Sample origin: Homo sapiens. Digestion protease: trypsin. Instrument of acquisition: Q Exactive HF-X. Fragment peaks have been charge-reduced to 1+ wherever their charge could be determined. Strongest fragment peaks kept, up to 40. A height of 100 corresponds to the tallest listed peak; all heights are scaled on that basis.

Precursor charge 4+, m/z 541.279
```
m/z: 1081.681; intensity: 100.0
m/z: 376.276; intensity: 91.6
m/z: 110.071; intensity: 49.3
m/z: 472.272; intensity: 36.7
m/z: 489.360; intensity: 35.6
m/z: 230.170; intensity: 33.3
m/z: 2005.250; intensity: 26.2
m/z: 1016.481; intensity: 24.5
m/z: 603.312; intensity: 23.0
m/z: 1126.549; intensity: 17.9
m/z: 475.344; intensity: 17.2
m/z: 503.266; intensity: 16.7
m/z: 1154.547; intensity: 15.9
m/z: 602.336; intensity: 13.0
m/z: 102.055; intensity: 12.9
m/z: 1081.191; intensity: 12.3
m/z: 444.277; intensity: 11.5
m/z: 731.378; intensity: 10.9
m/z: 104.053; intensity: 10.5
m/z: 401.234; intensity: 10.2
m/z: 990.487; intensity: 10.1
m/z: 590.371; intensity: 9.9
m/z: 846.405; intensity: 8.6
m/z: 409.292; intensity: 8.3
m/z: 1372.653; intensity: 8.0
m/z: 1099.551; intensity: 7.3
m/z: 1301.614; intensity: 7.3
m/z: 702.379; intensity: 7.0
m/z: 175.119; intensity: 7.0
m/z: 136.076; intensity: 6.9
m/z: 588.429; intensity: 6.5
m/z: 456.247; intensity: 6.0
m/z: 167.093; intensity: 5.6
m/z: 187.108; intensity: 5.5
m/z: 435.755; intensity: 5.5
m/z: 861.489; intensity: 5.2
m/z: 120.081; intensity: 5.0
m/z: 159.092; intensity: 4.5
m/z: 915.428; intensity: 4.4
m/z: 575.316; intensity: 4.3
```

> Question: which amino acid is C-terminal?
It is lysine (K).

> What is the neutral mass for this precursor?
By the relation M = (m/z − 1.00728) × 4, M is 2161.087 Da.

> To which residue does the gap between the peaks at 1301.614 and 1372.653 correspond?
Spacing 71.039 -> alanine (A), residue mass 71.037.

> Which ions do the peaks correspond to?
376.276 y1, 475.344 y2, 590.371 y3, 861.489 y6, 401.234 b2, 472.272 b3, 603.312 b4, 702.379 b5, 1154.547 b9, 1301.614 b10, 1372.653 b11, 444.277 a3, 575.316 a4, 1126.549 a9, 102.055 immonium E, 104.053 immonium M, 110.071 immonium H, 120.081 immonium F, 230.170 tag ion

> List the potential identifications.
(tmt)-GNAMVEEGHFAAEDVK(tmt)
Reliability: high, 99%

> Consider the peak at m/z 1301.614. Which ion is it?
The m/z 1301.614 peak is b10, meaning the first 10 residues (GNAMVEEGHF), charge 1+.

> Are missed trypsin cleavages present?
No.

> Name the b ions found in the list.
b2, b3, b4, b5, b9, b10 and b11.

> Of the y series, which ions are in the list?
y1, y2, y3 and y6.